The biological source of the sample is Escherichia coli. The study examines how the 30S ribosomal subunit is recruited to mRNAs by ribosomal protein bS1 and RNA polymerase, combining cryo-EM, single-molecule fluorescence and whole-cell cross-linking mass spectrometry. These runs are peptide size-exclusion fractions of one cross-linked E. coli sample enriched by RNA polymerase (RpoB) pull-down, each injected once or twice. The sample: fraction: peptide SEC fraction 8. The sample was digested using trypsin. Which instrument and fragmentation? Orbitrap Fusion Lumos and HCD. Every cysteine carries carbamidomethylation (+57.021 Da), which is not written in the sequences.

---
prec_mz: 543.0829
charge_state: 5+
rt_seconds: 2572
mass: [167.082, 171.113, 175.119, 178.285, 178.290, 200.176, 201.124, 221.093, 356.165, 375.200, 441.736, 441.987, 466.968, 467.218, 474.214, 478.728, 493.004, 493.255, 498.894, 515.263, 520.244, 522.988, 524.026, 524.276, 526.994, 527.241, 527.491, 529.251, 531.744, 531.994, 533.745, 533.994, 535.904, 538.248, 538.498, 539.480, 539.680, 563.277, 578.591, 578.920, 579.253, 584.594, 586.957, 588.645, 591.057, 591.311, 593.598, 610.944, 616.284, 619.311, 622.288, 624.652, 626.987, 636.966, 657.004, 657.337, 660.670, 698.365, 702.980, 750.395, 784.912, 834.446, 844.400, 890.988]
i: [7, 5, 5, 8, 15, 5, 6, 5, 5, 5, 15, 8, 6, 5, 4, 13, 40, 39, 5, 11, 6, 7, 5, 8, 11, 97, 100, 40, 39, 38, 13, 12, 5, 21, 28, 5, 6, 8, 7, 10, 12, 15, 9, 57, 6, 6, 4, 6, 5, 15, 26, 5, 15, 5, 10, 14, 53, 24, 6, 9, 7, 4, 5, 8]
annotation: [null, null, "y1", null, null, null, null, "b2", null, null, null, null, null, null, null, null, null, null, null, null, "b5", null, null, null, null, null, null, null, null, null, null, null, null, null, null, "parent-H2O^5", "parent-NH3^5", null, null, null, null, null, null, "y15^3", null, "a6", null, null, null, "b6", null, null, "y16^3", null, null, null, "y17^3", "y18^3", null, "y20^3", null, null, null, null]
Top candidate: YGLEGVITDPHTGDRRPLTEDTLR
Chance of being right: 0.90
Mods: none
Elemental formula: C116H187N35O40
Share of listed intensity explained: 20%
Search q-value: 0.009
Measured neutral mass: 2710.378 Da
Order taken from the database: Y1-G2, L3-E4, P10-L23